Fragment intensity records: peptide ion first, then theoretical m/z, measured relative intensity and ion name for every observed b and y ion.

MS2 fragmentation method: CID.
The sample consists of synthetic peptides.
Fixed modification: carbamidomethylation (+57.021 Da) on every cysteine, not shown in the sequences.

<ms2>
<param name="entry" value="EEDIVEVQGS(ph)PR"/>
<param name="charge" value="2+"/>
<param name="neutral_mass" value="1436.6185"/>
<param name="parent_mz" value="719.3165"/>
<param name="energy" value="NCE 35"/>
<peaks>
<peak mz="259.092" height="5" assignment="b2"/>
<peak mz="272.172" height="19" assignment="y2"/>
<peak mz="374.119" height="5" assignment="b3"/>
<peak mz="426.684" height="10" assignment="y7++"/>
<peak mz="439.170" height="15" assignment="y3"/>
<peak mz="476.218" height="3" assignment="y8++"/>
<peak mz="487.203" height="14" assignment="b4"/>
<peak mz="496.192" height="33" assignment="y4"/>
<peak mz="532.760" height="2" assignment="y9++"/>
<peak mz="586.272" height="23" assignment="b5"/>
<peak mz="590.274" height="9" assignment="y10++"/>
<peak mz="624.250" height="100" assignment="y5"/>
<peak mz="654.795" height="3" assignment="y11++"/>
<peak mz="814.383" height="20" assignment="b7"/>
<peak mz="852.361" height="57" assignment="y7"/>
<peak mz="942.441" height="17" assignment="b8"/>
<peak mz="951.430" height="46" assignment="y8"/>
<peak mz="999.463" height="7" assignment="b9"/>
<peak mz="1064.514" height="4" assignment="y9"/>
<peak mz="1166.461" height="4" assignment="b10"/>
<peak mz="1179.541" height="4" assignment="y10"/>
<peak mz="1263.514" height="1" assignment="b11"/>
<peak mz="1308.583" height="2" assignment="y11"/>
</peaks>
</ms2>

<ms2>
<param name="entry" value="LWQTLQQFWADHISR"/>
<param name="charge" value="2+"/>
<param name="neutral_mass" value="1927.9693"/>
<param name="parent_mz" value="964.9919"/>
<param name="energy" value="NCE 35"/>
<peaks>
<peak mz="300.171" height="9" assignment="b2"/>
<peak mz="375.235" height="11" assignment="y3"/>
<peak mz="428.229" height="8" assignment="b3"/>
<peak mz="442.722" height="8" assignment="y7++"/>
<peak mz="512.294" height="59" assignment="y4"/>
<peak mz="516.257" height="3" assignment="y8++"/>
<peak mz="529.277" height="11" assignment="b4"/>
<peak mz="580.286" height="5" assignment="y9++"/>
<peak mz="627.321" height="37" assignment="y5"/>
<peak mz="642.361" height="12" assignment="b5"/>
<peak mz="644.315" height="4" assignment="y10++"/>
<peak mz="698.358" height="65" assignment="y6"/>
<peak mz="700.857" height="6" assignment="y11++"/>
<peak mz="751.381" height="35" assignment="y12++"/>
<peak mz="770.420" height="11" assignment="b6"/>
<peak mz="777.878" height="3" assignment="b12++"/>
<peak mz="815.410" height="51" assignment="y13++"/>
<peak mz="834.420" height="8" assignment="b13++"/>
<peak mz="877.936" height="5" assignment="b14++"/>
<peak mz="884.437" height="89" assignment="y7"/>
<peak mz="898.478" height="14" assignment="b7"/>
<peak mz="908.450" height="82" assignment="y14++"/>
<peak mz="1031.506" height="81" assignment="y8"/>
<peak mz="1045.547" height="17" assignment="b8"/>
<peak mz="1159.564" height="72" assignment="y9"/>
<peak mz="1231.626" height="14" assignment="b9"/>
<peak mz="1287.623" height="100" assignment="y10"/>
<peak mz="1302.663" height="13" assignment="b10"/>
<peak mz="1400.707" height="31" assignment="y11"/>
<peak mz="1417.690" height="9" assignment="b11"/>
<peak mz="1501.755" height="43" assignment="y12"/>
<peak mz="1554.749" height="22" assignment="b12"/>
<peak mz="1629.813" height="9" assignment="y13"/>
<peak mz="1667.833" height="27" assignment="b13"/>
<peak mz="1754.865" height="5" assignment="b14"/>
</peaks>
</ms2>

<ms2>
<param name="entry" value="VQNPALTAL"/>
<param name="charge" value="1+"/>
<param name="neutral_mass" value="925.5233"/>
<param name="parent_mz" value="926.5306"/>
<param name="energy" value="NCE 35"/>
<peaks>
<peak mz="510.267" height="5" assignment="b5"/>
<peak mz="585.361" height="43" assignment="y6"/>
<peak mz="623.351" height="44" assignment="b6"/>
<peak mz="699.404" height="16" assignment="y7"/>
<peak mz="724.399" height="42" assignment="b7"/>
<peak mz="795.436" height="100" assignment="b8"/>
</peaks>
</ms2>

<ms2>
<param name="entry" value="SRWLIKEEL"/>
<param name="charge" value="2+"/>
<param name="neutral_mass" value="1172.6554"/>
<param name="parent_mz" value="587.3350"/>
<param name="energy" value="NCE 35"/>
<peaks>
<peak mz="244.140" height="7" assignment="b2"/>
<peak mz="261.145" height="2" assignment="y2"/>
<peak mz="390.187" height="5" assignment="y3"/>
<peak mz="392.745" height="3" assignment="b6++"/>
<peak mz="430.220" height="5" assignment="b3"/>
<peak mz="457.266" height="40" assignment="b7++"/>
<peak mz="465.768" height="2" assignment="y7++"/>
<peak mz="518.282" height="40" assignment="y4"/>
<peak mz="521.788" height="88" assignment="b8++"/>
<peak mz="543.304" height="26" assignment="b4"/>
<peak mz="543.819" height="8" assignment="y8++"/>
<peak mz="631.366" height="9" assignment="y5"/>
<peak mz="656.388" height="100" assignment="b5"/>
<peak mz="744.450" height="2" assignment="y6"/>
<peak mz="784.483" height="67" assignment="b6"/>
<peak mz="913.525" height="28" assignment="b7"/>
<peak mz="930.529" height="8" assignment="y7"/>
<peak mz="1042.568" height="1" assignment="b8"/>
</peaks>
</ms2>

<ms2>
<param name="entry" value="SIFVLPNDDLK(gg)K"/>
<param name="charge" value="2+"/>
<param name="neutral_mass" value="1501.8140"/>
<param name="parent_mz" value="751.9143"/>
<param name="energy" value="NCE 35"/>
<peaks>
<peak mz="348.192" height="16" assignment="b3"/>
<peak mz="389.251" height="4" assignment="y2"/>
<peak mz="447.260" height="22" assignment="b4"/>
<peak mz="472.246" height="7" assignment="y7++"/>
<peak mz="502.335" height="3" assignment="y3"/>
<peak mz="528.788" height="6" assignment="y8++"/>
<peak mz="560.344" height="12" assignment="b5"/>
<peak mz="578.322" height="3" assignment="y9++"/>
<peak mz="617.362" height="4" assignment="y4"/>
<peak mz="651.856" height="20" assignment="y10++"/>
<peak mz="657.397" height="2" assignment="b6"/>
<peak mz="678.862" height="2" assignment="b11++"/>
<peak mz="708.398" height="4" assignment="y11++"/>
<peak mz="732.389" height="4" assignment="y5"/>
<peak mz="771.440" height="1" assignment="b7"/>
<peak mz="846.432" height="2" assignment="y6"/>
<peak mz="886.467" height="3" assignment="b8"/>
<peak mz="943.484" height="100" assignment="y7"/>
<peak mz="1001.494" height="1" assignment="b9"/>
<peak mz="1056.568" height="29" assignment="y8"/>
<peak mz="1114.578" height="2" assignment="b10"/>
<peak mz="1155.637" height="7" assignment="y9"/>
<peak mz="1302.705" height="1" assignment="y10"/>
<peak mz="1356.716" height="4" assignment="b11"/>
</peaks>
</ms2>

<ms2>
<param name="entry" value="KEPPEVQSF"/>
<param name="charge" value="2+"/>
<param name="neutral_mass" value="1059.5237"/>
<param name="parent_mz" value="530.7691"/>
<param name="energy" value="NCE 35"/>
<peaks>
<peak mz="166.086" height="16" assignment="y1"/>
<peak mz="253.118" height="55" assignment="y2"/>
<peak mz="258.145" height="16" assignment="b2"/>
<peak mz="340.684" height="3" assignment="b6++"/>
<peak mz="355.198" height="11" assignment="b3"/>
<peak mz="381.177" height="19" assignment="y3"/>
<peak mz="404.714" height="7" assignment="b7++"/>
<peak mz="448.230" height="55" assignment="b8++"/>
<peak mz="452.250" height="3" assignment="b4"/>
<peak mz="480.245" height="12" assignment="y4"/>
<peak mz="581.293" height="23" assignment="b5"/>
<peak mz="609.288" height="2" assignment="y5"/>
<peak mz="680.361" height="40" assignment="b6"/>
<peak mz="706.341" height="17" assignment="y6"/>
<peak mz="803.393" height="100" assignment="y7"/>
<peak mz="808.420" height="89" assignment="b7"/>
<peak mz="895.452" height="29" assignment="b8"/>
</peaks>
</ms2>

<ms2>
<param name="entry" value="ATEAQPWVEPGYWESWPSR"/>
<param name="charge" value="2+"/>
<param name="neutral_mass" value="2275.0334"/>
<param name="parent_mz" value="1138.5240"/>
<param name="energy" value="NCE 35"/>
<peaks>
<peak mz="359.204" height="7" assignment="y3"/>
<peak mz="373.172" height="2" assignment="b4"/>
<peak mz="501.230" height="12" assignment="b5"/>
<peak mz="545.283" height="4" assignment="y4"/>
<peak mz="632.315" height="8" assignment="y5"/>
<peak mz="761.358" height="6" assignment="y6"/>
<peak mz="784.362" height="3" assignment="b7"/>
<peak mz="883.431" height="32" assignment="b8"/>
<peak mz="888.412" height="33" assignment="y14++"/>
<peak mz="947.437" height="14" assignment="y7"/>
<peak mz="952.442" height="9" assignment="y15++"/>
<peak mz="987.960" height="4" assignment="y16++"/>
<peak mz="1012.473" height="44" assignment="b9"/>
<peak mz="1052.482" height="2" assignment="y17++"/>
<peak mz="1109.526" height="1" assignment="b10"/>
<peak mz="1110.500" height="2" assignment="y8"/>
<peak mz="1167.522" height="3" assignment="y9"/>
<peak mz="1264.575" height="100" assignment="y10"/>
<peak mz="1329.611" height="7" assignment="b12"/>
<peak mz="1393.617" height="76" assignment="y11"/>
<peak mz="1492.686" height="14" assignment="y12"/>
<peak mz="1515.690" height="4" assignment="b13"/>
<peak mz="1644.733" height="5" assignment="b14"/>
<peak mz="1678.765" height="4" assignment="y13"/>
<peak mz="1731.765" height="3" assignment="b15"/>
<peak mz="1775.818" height="83" assignment="y14"/>
<peak mz="1917.844" height="15" assignment="b16"/>
</peaks>
</ms2>

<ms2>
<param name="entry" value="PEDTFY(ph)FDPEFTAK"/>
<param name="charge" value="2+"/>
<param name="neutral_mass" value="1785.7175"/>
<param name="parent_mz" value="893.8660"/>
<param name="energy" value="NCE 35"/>
<peaks>
<peak mz="319.198" height="5" assignment="y3"/>
<peak mz="342.130" height="11" assignment="b3"/>
<peak mz="443.177" height="4" assignment="b4"/>
<peak mz="466.266" height="8" assignment="y4"/>
<peak mz="477.732" height="1" assignment="y8++"/>
<peak mz="590.246" height="7" assignment="b5"/>
<peak mz="595.309" height="3" assignment="y5"/>
<peak mz="692.361" height="100" assignment="y6"/>
<peak mz="723.305" height="6" assignment="y11++"/>
<peak mz="780.818" height="6" assignment="y12++"/>
<peak mz="807.388" height="15" assignment="y7"/>
<peak mz="833.275" height="16" assignment="b6"/>
<peak mz="845.340" height="18" assignment="y13++"/>
<peak mz="954.457" height="23" assignment="y8"/>
<peak mz="980.344" height="8" assignment="b7"/>
<peak mz="1095.371" height="68" assignment="b8"/>
<peak mz="1192.423" height="1" assignment="b9"/>
<peak mz="1197.486" height="23" assignment="y9"/>
<peak mz="1321.466" height="6" assignment="b10"/>
<peak mz="1344.555" height="18" assignment="y10"/>
<peak mz="1445.602" height="11" assignment="y11"/>
<peak mz="1468.534" height="4" assignment="b11"/>
<peak mz="1560.629" height="8" assignment="y12"/>
<peak mz="1569.582" height="1" assignment="b12"/>
<peak mz="1640.619" height="3" assignment="b13"/>
</peaks>
</ms2>